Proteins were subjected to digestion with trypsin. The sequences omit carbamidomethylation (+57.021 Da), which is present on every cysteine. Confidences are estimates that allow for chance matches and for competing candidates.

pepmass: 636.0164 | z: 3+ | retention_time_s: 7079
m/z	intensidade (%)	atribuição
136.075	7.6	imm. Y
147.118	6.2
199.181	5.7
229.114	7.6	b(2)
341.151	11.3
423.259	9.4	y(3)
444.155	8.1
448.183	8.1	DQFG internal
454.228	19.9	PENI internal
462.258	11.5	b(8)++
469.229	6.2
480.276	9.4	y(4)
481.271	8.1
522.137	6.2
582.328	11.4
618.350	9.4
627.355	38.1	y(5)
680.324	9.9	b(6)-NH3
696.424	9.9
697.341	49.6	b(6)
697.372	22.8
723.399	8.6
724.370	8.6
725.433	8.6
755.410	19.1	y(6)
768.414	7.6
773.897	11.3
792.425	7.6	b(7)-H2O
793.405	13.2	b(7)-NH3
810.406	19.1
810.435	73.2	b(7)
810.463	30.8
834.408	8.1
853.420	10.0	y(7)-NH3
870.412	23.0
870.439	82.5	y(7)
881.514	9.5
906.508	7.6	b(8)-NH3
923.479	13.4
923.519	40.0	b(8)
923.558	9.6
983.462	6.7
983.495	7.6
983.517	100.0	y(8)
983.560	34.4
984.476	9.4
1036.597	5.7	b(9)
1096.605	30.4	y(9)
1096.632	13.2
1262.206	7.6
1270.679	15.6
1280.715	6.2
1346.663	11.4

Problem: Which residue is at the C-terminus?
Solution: The residue is lysine (K).

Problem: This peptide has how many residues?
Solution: The peptide is 16 residues long.

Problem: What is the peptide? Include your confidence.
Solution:
1. DLKPENILIDQFGYLK | 0.99

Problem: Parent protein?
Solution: cAMP-dependent protein kinase catalytic subunit alpha (D915_001424, A0A4E0RIC2), residues 163 to 178.

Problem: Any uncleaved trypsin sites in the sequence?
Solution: Zero missed sites.